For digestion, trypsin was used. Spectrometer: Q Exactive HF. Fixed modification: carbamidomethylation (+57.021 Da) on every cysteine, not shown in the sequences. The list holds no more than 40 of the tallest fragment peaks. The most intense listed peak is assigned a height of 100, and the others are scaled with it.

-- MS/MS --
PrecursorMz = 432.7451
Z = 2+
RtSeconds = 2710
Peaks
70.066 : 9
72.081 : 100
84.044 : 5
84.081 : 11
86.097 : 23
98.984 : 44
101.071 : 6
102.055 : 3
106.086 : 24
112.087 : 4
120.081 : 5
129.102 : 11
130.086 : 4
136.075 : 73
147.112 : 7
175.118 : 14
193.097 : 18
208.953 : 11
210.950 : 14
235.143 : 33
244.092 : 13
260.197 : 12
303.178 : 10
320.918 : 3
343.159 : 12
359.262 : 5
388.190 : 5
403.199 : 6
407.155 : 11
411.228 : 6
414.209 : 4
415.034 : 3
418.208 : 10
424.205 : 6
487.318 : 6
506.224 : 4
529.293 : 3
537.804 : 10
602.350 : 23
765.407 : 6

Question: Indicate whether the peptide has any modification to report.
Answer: No reportable modification.

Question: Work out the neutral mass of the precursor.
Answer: 863.476 Da, where the mass equals 2 times (m/z − 1.00728).

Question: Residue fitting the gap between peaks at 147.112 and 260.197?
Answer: The observed gap, 113.085, agrees with the residue mass of leucine or isoleucine (L/I), 113.084.

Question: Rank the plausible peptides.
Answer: VYDQVLK [confident, 99%]

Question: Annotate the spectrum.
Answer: 72.081 V immonium, 84.044 Q-NH3 immonium, 84.081 K-NH3 immonium, 86.097 L/I immonium, 101.071 Q immonium, 129.102 y1-H2O, 130.086 y1-NH3, 136.075 Y immonium, 147.112 y1, 235.143 a2, 244.092 internal-DQ, 260.197 y2, 343.159 internal-DQV, 359.262 y3, 407.155 internal-YDQ, 487.318 y4, 506.224 b4, 602.350 y5, 765.407 y6

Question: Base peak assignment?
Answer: m/z 72.081 represents V immonium, namely the immonium ion of valine.